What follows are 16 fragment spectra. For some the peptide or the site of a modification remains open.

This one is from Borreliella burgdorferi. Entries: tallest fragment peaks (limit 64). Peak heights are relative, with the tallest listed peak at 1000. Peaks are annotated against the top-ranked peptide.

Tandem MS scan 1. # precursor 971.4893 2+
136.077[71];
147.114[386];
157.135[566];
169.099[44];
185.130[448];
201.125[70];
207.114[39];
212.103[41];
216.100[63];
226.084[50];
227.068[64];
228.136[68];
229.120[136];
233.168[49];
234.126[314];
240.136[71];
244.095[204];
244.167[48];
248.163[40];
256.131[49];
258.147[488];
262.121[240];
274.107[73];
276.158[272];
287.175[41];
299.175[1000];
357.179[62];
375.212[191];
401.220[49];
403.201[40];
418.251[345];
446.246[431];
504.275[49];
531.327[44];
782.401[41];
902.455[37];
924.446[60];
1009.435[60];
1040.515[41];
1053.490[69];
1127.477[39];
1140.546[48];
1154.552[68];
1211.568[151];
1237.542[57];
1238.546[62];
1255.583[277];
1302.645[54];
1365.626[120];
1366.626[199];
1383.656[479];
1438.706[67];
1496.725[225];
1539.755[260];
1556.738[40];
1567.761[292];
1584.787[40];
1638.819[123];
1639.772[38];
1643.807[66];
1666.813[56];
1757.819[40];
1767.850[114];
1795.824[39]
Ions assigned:
147.114 y1 +K
276.158 y2 +E
1040.515 y8
1556.738 y13
201.125 b2 +LS
258.147 b3 +G
902.455 b9
1211.568 b11 +T[+79.9663]K
1666.813 b15
240.136 b3-H2O
1638.819 a15
Best hit: LSGKSSNIN[+0.9840]T[+79.9663]KILNN[+0.9840]EK
Chance of being right: 0.50
Close rivals: LSGKSSN[+0.9840]INT[+79.9663]KILNN[+0.9840]EK, 0.20; LSGKSSNIN[+0.9840]T[+79.9663]KILN[+0.9840]NEK, 0.10; LSGKSSN[+0.9840]INT[+79.9663]KILN[+0.9840]NEK, 0.05
The fragments leave the site open.

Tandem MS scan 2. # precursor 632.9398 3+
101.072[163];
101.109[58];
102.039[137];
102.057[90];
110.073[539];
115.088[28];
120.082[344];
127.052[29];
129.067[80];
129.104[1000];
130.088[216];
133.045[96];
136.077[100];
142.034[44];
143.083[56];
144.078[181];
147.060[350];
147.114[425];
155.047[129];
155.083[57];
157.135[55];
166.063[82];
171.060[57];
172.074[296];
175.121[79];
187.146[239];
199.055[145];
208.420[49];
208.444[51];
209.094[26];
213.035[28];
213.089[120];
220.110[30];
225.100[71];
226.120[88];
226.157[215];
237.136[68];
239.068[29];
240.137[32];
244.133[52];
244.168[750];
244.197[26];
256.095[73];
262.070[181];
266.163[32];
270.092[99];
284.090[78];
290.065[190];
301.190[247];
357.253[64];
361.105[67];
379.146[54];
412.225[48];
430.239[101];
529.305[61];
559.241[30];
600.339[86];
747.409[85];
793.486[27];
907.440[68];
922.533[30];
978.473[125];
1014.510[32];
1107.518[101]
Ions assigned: no ion series assigned
Best hit: none found

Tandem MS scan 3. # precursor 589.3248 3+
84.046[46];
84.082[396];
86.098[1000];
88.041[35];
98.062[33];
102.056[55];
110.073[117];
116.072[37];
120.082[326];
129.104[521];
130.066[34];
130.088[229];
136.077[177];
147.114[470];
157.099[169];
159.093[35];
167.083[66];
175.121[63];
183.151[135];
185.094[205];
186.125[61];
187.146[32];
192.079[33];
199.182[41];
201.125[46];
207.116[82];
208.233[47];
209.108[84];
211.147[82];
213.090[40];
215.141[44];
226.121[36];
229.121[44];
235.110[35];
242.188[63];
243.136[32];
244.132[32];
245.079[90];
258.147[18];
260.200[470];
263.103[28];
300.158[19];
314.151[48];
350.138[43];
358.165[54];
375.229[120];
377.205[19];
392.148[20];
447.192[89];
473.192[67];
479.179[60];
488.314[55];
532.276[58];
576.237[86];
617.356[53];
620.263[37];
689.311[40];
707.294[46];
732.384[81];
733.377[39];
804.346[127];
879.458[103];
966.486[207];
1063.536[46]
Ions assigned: no ion series assigned
Best hit: not identified

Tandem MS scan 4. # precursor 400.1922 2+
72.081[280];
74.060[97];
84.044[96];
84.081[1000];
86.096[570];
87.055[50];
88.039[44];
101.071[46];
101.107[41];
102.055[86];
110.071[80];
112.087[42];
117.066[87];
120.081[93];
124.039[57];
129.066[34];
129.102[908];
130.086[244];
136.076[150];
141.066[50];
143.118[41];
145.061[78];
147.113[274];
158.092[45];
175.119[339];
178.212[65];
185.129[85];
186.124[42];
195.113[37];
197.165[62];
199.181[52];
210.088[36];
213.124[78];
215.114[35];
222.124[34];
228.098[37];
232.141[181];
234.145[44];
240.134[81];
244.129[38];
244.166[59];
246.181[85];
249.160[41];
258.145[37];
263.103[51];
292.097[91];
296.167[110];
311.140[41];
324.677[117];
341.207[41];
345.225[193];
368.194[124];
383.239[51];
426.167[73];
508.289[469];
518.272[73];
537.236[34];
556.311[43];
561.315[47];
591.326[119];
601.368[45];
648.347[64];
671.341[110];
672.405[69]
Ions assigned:
175.119 y1 +R
232.141 y2 +G
345.225 y3 +I
508.289 y4 +Y
145.061 b2 +SG
292.097 b3 +M[+15.9949]
158.092 y1-NH3
215.114 y2-NH3
591.326 y5-CH4SO
648.347 y6-CH4SO
228.098 b3-CH4SO
117.066 a2
368.194 parent-CH4SO 2+
86.096 imm L/I
112.087 imm R-NH3
136.076 imm Y
Best hit: SGM[+15.9949]YIGR
Chance of being right: 0.99

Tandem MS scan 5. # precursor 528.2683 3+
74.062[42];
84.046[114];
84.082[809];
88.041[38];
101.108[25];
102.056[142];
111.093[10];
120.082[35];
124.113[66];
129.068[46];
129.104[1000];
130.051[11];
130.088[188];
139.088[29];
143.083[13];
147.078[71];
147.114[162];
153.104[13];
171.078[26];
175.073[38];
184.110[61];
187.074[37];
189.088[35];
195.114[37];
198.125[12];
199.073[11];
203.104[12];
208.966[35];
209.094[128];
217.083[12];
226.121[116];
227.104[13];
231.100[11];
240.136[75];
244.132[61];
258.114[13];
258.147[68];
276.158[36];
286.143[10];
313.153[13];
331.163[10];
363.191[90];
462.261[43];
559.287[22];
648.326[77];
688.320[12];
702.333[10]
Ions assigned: no ion series assigned
Best hit: unassigned

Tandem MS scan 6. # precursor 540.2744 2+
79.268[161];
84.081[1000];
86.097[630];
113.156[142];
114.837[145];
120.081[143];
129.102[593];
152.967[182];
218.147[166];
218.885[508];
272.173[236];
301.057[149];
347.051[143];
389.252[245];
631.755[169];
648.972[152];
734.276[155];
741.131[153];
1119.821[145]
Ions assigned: no ion series assigned
Best hit: none found

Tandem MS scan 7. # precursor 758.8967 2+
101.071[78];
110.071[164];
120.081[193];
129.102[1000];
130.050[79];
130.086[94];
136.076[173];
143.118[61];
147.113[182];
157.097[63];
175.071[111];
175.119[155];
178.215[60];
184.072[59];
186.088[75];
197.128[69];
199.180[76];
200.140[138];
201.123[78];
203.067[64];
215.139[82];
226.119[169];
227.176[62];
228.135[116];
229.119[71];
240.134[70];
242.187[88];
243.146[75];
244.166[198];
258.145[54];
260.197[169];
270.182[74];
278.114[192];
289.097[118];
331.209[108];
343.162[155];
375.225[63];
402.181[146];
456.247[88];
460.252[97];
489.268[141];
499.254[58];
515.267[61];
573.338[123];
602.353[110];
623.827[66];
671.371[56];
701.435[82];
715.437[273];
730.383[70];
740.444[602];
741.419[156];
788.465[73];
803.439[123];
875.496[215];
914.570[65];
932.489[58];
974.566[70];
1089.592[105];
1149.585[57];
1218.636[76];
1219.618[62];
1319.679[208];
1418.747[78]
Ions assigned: no ion series assigned
Best hit: no peptide assigned

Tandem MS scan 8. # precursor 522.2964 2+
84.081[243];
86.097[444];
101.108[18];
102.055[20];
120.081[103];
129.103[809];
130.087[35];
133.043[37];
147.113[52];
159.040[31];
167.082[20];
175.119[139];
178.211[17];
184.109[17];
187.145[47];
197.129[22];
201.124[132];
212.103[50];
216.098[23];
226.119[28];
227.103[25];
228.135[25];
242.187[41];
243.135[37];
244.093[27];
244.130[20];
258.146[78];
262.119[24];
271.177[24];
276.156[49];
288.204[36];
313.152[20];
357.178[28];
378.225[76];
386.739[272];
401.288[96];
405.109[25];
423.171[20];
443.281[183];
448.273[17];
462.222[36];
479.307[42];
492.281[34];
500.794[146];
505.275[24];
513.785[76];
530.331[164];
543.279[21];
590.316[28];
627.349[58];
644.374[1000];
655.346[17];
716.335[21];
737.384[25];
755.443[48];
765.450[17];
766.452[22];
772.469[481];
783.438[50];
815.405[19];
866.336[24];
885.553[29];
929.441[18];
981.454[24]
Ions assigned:
175.119 y1 +R
288.204 y2 +I
401.288 y3 +L
530.331 y4 +E
644.374 y5 +N
772.469 y6 +K
386.739 y6 2+
885.553 y7 +I
443.281 y7 2+
271.177 y2-NH3
627.349 y5-NH3
755.443 y6-NH3
378.225 y6-NH3 2+
737.384 b6-H2O
243.135 a2
216.098 internal NE-CO
242.187 internal IK
244.093 internal NE
357.178 internal NEL
84.081 imm K-NH3
86.097 imm L/I
101.108 imm K
102.055 imm E
Best hit: [+42.0106]-DIKNELIR at M+1
Chance of being right: 0.90

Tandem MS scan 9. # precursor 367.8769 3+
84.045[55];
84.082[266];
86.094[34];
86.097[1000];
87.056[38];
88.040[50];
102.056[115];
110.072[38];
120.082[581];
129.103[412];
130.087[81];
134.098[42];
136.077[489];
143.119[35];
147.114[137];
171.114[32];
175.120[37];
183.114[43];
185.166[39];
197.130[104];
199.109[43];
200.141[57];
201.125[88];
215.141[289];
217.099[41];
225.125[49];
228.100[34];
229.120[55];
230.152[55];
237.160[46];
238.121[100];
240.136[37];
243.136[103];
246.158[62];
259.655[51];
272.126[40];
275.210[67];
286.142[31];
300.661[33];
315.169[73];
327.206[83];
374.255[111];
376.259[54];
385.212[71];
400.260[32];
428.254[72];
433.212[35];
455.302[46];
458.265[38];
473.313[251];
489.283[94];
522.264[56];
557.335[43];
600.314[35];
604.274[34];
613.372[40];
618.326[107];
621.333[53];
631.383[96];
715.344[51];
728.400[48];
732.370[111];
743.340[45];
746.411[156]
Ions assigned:
147.114 y1 +K
746.411 y6
613.372 b5
728.400 b6 +N[+0.9840]
129.103 y1-H2O
130.087 y1-NH3
84.045 imm E-H2O
84.082 imm K-NH3
86.097 imm L/I
87.056 imm N
102.056 imm E
Best hit: KNIEKN[+0.9840]INK
Chance of being right: 0.70
Close rivals: KNIEKNIN[+0.9840]K, 0.15
The fragments leave the site open.

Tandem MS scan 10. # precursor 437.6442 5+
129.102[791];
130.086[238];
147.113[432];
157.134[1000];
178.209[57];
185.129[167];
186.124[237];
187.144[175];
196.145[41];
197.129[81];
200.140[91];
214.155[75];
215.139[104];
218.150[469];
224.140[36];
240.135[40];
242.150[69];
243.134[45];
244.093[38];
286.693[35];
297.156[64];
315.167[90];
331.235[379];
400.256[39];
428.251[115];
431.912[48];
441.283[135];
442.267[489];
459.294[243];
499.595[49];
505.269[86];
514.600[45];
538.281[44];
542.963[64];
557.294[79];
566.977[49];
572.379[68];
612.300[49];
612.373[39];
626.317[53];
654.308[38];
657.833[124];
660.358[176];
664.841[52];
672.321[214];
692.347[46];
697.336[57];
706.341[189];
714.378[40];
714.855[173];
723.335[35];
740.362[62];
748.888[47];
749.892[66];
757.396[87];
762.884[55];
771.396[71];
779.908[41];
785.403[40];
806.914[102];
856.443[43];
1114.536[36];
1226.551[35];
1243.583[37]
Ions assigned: no ion series assigned
Best hit: unidentified

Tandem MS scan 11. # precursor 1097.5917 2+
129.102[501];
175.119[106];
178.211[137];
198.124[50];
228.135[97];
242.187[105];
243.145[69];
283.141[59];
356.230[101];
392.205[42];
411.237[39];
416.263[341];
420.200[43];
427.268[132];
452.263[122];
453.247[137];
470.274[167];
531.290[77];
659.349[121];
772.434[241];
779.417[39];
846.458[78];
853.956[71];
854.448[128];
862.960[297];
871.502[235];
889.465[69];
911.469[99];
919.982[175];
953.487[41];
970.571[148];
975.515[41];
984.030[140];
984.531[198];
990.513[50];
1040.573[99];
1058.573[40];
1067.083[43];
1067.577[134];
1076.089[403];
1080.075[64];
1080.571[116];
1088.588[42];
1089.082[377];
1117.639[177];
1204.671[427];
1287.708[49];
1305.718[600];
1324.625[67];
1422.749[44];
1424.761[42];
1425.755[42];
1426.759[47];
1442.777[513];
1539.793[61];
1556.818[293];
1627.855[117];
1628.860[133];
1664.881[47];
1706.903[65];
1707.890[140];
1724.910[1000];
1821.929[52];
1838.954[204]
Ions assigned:
175.119 y1 +R
416.263 y3 +QI
531.290 y4 +D
659.349 y5 +Q
772.434 y6 +L
871.502 y7 +V
970.571 y8 +V
1117.639 y9 +F
1204.671 y10 +S
1305.718 y11 +T
1442.777 y12 +H
1556.818 y13 +N
1627.855 y14 +A
1724.910 y15 +P
862.960 y15 2+
1838.954 y16 +N
919.982 y16 2+
984.030 y17 2+ +K
1040.573 y18 2+ +I
889.465 b16 2+
1287.708 y11-H2O
1424.761 y12-H2O
1425.755 y12-NH3
1539.793 y13-NH3
1706.903 y15-H2O
1707.890 y15-NH3
853.956 y15-H2O 2+
1821.929 y16-NH3
911.469 y16-NH3 2+
975.515 y17-NH3 2+
1088.588 parent-NH3 2+
242.187 internal IK
243.145 internal KN
283.141 internal NPA
356.230 internal IKN
411.237 internal KNPA
420.200 internal PANH
854.448 y15-H2O 2+ 13C
984.531 y17 2+ 13C
1089.082 parent-NH3 2+ 13C
1426.759 y12-NH3 13C
1628.860 y14 13C
Best hit: [+42.0106]-AIKNPANHTSFVVLQDQIR at M+1
Chance of being right: 0.85

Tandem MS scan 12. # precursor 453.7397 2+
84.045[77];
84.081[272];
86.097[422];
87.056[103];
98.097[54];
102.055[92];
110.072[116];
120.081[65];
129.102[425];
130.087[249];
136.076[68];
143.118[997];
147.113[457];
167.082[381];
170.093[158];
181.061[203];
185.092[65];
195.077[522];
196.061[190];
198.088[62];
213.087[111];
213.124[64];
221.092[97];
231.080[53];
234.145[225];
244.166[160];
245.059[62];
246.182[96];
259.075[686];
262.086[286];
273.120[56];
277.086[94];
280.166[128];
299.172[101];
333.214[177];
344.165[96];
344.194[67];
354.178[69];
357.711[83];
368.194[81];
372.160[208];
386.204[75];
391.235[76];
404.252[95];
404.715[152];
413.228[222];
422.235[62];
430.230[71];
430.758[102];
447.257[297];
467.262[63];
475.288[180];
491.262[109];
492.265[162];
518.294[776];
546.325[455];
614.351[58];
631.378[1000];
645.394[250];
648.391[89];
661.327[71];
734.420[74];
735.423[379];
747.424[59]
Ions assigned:
147.113 y1 +K
234.145 y2 +S
404.252 y4 +GI
475.288 y5 +A
546.325 y6 +A
645.394 y7 +V
262.086 b2 +NM[+15.9949]
129.102 y1-H2O
130.087 y1-NH3
198.088 b2-CH4SO
245.059 b2-NH3
368.194 b4-CH4SO
87.056 a1
299.172 internal VAAG
84.081 imm K-NH3
86.097 imm L/I
Best hit: NM[+15.9949]VAAGISK
Chance of being right: 0.99

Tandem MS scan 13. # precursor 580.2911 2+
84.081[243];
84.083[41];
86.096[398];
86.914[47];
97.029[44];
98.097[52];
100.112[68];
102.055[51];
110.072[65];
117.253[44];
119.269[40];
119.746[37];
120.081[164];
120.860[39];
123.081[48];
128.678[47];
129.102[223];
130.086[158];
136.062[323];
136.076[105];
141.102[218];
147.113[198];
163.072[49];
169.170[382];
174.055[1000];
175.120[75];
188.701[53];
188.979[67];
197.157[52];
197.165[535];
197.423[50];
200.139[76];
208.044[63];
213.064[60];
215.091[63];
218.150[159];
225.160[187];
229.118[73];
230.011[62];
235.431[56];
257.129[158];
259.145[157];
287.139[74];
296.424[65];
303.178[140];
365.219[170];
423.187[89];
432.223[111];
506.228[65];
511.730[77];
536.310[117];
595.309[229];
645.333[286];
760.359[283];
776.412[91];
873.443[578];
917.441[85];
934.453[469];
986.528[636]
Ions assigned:
147.113 y1 +K
760.359 y5
873.443 y6 +L
986.528 y7 +L
174.055 b1 +[+42.0106]-M
287.139 b2 +L
129.102 y1-H2O
130.086 y1-NH3
259.145 a2
84.081 imm K-NH3
86.096 imm L/I
102.055 imm E
136.076 imm Y
Best hit: [+42.0106]-MLLY[+79.9663]IEKK
Chance of being right: 0.90

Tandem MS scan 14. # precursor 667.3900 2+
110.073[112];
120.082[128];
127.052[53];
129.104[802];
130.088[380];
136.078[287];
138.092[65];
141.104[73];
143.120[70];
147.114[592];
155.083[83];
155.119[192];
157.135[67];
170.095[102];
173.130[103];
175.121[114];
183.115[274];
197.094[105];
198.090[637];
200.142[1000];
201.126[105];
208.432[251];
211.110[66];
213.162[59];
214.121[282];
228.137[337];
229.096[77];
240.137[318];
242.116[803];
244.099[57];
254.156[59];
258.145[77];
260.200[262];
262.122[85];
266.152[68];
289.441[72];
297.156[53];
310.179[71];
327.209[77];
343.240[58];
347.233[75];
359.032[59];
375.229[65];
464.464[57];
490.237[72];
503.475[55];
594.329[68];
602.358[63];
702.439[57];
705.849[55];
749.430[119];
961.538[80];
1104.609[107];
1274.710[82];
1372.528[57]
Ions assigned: no ion series assigned
Best hit: none found

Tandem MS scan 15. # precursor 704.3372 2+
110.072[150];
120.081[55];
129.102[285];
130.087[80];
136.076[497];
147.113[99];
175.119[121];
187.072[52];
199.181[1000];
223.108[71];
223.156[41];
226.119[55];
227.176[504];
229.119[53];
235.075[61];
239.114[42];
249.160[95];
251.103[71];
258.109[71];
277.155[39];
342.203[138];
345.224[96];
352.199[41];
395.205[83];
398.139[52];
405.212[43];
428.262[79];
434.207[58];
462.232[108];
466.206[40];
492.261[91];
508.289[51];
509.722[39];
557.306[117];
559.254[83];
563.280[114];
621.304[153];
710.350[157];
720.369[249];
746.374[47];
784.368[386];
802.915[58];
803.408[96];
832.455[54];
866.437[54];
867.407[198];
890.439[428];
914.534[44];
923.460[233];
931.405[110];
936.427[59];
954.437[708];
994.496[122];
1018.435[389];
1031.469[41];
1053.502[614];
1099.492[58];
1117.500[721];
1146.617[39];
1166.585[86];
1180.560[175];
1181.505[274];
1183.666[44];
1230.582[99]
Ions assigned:
175.119 y1 +R
345.224 y3 +GL
492.261 y4 +M[+15.9949]
621.304 y5 +E
784.368 y6 +Y
931.405 y7 +M[+15.9949]
466.206 y7 2+
1018.435 y8 +S
509.722 y8 2+
1181.505 y9 +Y
227.176 b2 +IL
428.262 y4-CH4SO
557.306 y5-CH4SO
720.369 y6-CH4SO
867.407 y7-CH4SO
434.207 y7-CH4SO 2+
954.437 y8-CH4SO
1117.500 y9-CH4SO
1230.582 y10-CH4SO
199.181 a2
398.139 internal YSM[+15.9949]
136.076 imm Y
Best hit: ILYSM[+15.9949]YEM[+15.9949]GLR
Chance of being right: 0.99

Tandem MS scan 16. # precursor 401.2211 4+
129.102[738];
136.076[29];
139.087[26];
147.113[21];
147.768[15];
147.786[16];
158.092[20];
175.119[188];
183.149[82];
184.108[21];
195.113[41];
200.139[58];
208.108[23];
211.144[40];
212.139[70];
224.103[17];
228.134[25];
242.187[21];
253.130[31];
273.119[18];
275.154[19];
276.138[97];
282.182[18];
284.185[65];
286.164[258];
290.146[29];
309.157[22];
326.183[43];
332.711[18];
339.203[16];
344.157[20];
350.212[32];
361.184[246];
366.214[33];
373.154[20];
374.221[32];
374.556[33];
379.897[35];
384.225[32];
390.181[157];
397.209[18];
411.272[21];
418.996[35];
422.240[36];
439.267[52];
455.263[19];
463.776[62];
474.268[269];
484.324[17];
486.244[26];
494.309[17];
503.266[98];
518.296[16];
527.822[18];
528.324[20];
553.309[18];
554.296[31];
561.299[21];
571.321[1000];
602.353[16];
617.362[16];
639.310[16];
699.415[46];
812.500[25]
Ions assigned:
175.119 y1 +R
474.268 y4 +GLE
571.321 y5 +P
286.164 y5 2+
699.415 y6 +K
350.212 y6 2+
812.500 y7 +I
527.822 y9 2+ +EI
158.092 y1-NH3
553.309 y5-H2O
554.296 y5-NH3
208.108 b3-H2O 2+
242.187 internal IK
397.209 internal PGLE
136.076 imm Y
528.324 y9 2+ 13C
Best hit: [+42.0106]-RYADEIIKPGLER
Chance of being right: 0.99